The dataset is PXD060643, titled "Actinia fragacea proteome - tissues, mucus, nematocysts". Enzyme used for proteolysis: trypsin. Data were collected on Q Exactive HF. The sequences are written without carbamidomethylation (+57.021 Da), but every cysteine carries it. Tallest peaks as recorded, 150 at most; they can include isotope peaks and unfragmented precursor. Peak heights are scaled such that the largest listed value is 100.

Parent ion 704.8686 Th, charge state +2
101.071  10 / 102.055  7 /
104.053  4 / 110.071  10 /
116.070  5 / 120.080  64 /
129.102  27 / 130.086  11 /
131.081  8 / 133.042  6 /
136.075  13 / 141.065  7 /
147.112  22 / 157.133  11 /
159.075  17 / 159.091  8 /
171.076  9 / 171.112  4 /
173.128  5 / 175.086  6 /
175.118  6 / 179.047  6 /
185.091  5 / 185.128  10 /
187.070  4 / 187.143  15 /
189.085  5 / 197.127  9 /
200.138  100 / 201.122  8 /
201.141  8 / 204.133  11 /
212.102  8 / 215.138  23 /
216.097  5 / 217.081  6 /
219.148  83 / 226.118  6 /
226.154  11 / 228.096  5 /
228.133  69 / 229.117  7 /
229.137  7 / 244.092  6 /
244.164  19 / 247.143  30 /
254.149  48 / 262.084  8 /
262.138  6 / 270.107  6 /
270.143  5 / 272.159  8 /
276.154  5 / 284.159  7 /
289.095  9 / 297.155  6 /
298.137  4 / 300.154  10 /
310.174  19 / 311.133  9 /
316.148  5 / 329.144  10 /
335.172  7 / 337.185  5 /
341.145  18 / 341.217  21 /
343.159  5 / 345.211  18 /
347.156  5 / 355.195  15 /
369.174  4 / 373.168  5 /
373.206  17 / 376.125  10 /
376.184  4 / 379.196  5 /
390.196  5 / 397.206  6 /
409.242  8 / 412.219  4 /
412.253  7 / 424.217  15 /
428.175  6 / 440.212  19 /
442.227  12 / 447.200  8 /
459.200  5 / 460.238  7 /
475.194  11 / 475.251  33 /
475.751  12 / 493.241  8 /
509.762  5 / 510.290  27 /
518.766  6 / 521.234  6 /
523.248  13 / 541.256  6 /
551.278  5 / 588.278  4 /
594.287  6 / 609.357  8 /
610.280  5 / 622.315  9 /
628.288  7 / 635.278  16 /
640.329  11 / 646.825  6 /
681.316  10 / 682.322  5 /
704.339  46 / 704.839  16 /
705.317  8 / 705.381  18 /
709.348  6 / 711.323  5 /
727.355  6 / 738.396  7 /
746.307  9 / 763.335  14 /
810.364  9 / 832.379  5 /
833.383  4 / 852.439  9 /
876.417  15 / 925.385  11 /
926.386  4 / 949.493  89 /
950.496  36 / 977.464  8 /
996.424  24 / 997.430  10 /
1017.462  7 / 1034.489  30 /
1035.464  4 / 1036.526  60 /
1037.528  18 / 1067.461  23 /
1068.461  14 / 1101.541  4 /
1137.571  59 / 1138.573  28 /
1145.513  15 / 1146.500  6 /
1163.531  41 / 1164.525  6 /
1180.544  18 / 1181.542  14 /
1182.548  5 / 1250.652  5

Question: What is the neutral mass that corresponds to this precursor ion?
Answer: Evaluating 2 × (m/z − 1.00728) gives 1407.723 Da.

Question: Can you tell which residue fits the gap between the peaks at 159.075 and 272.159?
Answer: For a gap of 113.084, the match is leucine or isoleucine (L/I), with residue mass 113.084.

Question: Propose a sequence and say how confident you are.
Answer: GTITSPNEVTVYK - 0.99

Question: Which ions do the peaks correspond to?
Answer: {"949.493": "y8", "1036.526": "y9", "1137.571": "y10", "254.149": "b3-H2O", "950.496": "y8 isotope", "475.251": "y8 2+", "1138.573": "y10 isotope", "129.102": "y1-H2O", "510.290": "y4", "147.112": "y1", "310.174": "y2", "440.212": "internal PNEV", "244.164": "a3", "1037.528": "y9 isotope", "345.211": "a4", "341.145": "internal PNE", "159.075": "b2", "373.206": "b4", "355.195": "b4-H2O", "136.075": "imm. Y", "442.227": "b5-H2O", "475.751": "y8 2+ isotope", "640.329": "internal PNEVTV", "130.086": "y1-NH3", "852.439": "y7", "131.081": "a2", "609.357": "y5", "272.159": "b3", "409.242": "y3", "102.055": "imm. E", "460.238": "b5", "141.065": "b2-H2O", "738.396": "y6", "541.256": "internal PNEVT", "428.175": "internal SPNE", "518.766": "y9 2+", "343.159": "internal NEV", "509.762": "y9-H2O 2+", "1250.652": "y11"}